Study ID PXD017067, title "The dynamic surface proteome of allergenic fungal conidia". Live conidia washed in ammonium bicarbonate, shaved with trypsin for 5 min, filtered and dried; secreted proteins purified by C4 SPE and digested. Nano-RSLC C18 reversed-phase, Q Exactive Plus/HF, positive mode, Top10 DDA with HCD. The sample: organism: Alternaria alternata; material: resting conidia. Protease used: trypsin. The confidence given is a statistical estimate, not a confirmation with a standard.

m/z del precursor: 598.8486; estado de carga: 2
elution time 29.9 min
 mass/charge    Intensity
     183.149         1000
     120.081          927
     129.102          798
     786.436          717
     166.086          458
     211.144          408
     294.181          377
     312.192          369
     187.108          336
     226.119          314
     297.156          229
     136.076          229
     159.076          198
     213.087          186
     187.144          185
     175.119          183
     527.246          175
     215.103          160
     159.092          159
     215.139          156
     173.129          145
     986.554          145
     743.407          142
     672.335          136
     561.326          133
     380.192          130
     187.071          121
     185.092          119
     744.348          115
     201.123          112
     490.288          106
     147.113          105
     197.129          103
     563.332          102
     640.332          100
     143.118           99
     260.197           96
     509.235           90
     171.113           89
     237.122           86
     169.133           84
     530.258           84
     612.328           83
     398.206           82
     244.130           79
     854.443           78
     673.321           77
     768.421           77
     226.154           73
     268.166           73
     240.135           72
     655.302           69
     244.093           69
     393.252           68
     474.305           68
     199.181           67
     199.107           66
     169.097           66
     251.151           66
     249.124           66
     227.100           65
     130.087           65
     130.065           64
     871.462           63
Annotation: 129.102 -> y1-H2O; 130.087 -> y1-NH3; 147.113 -> y1; 183.149 -> a2; 211.144 -> b2; 260.197 -> y2; 294.181 -> b3-H2O; 297.156 -> internal PQA; 312.192 -> b3; 393.252 -> b4-H2O; 398.206 -> internal PQAT; 490.288 -> y4; 527.246 -> internal PQATE; 561.326 -> y5; 640.332 -> internal PQATEL; 768.421 -> y7-H2O; 786.436 -> y7; 986.554 -> y9
Top candidate: PITVPQATELK (prob. 0.99)
Modified residues: none | Theoretical neutral mass: 1195.6812 Da | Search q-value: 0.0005 | Observed mass: 1195.683 Da | Residues the ladder does not order: P1-I2, P5-Q6, T8-E9